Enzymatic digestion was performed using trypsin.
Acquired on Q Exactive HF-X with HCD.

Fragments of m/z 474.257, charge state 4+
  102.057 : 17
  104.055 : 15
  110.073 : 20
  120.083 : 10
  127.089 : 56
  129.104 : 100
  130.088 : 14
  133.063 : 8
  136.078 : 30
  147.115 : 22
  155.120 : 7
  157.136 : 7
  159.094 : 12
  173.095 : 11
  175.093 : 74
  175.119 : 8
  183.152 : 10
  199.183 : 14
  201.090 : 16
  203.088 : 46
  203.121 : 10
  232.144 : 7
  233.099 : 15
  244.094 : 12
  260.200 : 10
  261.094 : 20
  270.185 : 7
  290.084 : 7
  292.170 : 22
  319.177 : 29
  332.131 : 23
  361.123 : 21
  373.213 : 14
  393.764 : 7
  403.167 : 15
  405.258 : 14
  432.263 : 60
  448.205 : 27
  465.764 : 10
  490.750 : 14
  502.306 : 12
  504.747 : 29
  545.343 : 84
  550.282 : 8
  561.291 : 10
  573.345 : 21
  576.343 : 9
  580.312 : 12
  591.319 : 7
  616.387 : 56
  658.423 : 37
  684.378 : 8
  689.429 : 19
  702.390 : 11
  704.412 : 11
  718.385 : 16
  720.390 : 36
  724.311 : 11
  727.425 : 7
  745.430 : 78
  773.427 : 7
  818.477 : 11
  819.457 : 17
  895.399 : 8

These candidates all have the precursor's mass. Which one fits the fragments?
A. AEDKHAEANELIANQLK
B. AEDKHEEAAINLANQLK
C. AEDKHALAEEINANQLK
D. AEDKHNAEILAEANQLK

AEDKHNAEILAEANQLK, option D. A count of matched b and y ions gives 5 for A, 5 for B, 5 for C and 11 for D.

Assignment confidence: 0.90
Assigned peaks:
129.10  y1-H2O
504.75  b9(2+)
448.21  b8(2+)
147.12  y1
573.35  y5
110.07  imm(H)
102.06  imm(E)
201.09  b2
130.09  y1-NH3
502.31  y4
173.10  a2
702.39  y6
561.29  b10(2+)
260.20  y2
895.40  b8
684.38  y6-H2O
773.43  y7